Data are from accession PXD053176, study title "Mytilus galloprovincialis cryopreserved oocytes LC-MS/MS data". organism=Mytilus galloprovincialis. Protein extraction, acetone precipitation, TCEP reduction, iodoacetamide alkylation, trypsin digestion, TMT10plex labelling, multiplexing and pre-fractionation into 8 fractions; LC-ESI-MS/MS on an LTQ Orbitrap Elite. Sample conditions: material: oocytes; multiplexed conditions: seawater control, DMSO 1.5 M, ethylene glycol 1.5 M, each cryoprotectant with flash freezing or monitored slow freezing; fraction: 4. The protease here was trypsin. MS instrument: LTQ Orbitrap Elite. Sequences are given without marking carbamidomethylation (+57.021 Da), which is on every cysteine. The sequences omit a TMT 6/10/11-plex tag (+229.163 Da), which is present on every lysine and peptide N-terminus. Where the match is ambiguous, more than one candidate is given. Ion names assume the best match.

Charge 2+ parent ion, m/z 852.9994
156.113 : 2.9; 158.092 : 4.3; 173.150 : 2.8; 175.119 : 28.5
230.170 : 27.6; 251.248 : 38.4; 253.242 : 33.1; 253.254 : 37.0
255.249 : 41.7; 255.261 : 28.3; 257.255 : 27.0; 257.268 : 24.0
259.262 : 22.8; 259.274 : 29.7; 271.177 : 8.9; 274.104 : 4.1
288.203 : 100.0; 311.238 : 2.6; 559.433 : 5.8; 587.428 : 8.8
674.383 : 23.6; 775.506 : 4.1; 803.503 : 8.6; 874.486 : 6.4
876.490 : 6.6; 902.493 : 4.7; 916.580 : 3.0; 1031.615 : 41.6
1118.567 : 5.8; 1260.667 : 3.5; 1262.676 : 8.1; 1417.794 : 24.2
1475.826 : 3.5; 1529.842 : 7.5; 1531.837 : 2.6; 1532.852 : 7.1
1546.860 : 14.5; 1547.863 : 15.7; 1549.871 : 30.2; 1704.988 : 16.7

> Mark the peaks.
y1-NH3 = 158.092 | y1 = 175.119 | whole tag = 230.170 | y2-NH3 = 271.177 | int(TGD) = 274.104 | y2 = 288.203 | a1 = 559.433 | b1 = 587.428 | y6 = 674.383 | a3 = 775.506 | b3 = 803.503 | y8 = 902.493 | b4 = 916.580 | b5 = 1031.615 | y10 = 1118.567 | b9 = 1417.794 | prec = 1704.988

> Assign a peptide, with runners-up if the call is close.
- KSELDITGDIR - 0.99

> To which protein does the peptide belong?
Vitellinogen open beta-sheet domain-containing protein (MGAL_10B011716, A0A8B6HL13), residues 627 to 637; the same sequence is also encoded elsewhere (other genes: 1).

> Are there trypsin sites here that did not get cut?
1, C-terminal to K1.

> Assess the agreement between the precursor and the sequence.
From the calculated m/z, 852.9984, an error of +1.1 ppm follows.